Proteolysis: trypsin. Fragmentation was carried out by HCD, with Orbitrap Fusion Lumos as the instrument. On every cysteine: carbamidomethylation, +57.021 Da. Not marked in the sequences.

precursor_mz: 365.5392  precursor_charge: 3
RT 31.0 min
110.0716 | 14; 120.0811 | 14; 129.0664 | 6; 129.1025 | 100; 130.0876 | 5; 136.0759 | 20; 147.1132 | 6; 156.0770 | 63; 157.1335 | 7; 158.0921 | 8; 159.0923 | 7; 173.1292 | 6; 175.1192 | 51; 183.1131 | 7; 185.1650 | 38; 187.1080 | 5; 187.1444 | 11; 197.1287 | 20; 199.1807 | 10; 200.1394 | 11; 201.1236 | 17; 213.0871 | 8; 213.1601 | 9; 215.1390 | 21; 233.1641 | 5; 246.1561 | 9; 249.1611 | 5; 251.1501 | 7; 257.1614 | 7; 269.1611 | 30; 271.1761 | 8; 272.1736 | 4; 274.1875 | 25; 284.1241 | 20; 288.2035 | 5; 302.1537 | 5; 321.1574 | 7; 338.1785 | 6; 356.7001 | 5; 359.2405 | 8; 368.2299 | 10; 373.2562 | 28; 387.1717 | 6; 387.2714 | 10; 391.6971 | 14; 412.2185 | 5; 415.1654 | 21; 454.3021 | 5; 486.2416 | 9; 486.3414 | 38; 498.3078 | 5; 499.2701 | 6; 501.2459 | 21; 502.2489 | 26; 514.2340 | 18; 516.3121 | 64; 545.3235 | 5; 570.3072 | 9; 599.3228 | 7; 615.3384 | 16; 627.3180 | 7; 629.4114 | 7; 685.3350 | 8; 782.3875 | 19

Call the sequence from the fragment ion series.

The precursor has m/z 365.5392 and charge 3+, which gives a neutral mass of 1093.596 Da.

y series, C-terminal residue first, counted from water plus a proton (19.018):
y1 156.0770: +137.0592 = H
y2 269.1611: +113.0841 = L/I
y3 368.2299: +99.0688 = V
y4 499.2701: +131.0402 = M
y5 570.3072: +71.0371 = A
y6 685.3350: +115.0278 = D
y7 782.3875: +97.0525 = P
Taking the last y ion from MH+ leaves 312.22 = a gap consistent with R + R

That gives [gap 312.22]PDAMVLH; these steps do not settle the rest. L is written for L/I.

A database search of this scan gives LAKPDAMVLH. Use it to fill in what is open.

312.22 Da is LAK, whose residues add up to 312.216.
Total: 1093.595 Da calculated, 1093.596 Da from the precursor.

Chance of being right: 99%
Fragment annotation: 110.07 [imm H], 156.08 [y1], 157.13 [a2], 197.13 [b4-NH3(2+)], 251.15 [y2-H2O], 269.16 [y2], 284.12 [int. PDA], 302.15 [int. AMV], 368.23 [y3], 391.70 [y7(2+)], 412.22 [int. AKPD], 415.17 [int. PDAM], 499.27 [y4], 514.23 [int. PDAMV], 570.31 [y5], 627.32 [int. PDAMVL], 685.34 [y6], 782.39 [y7]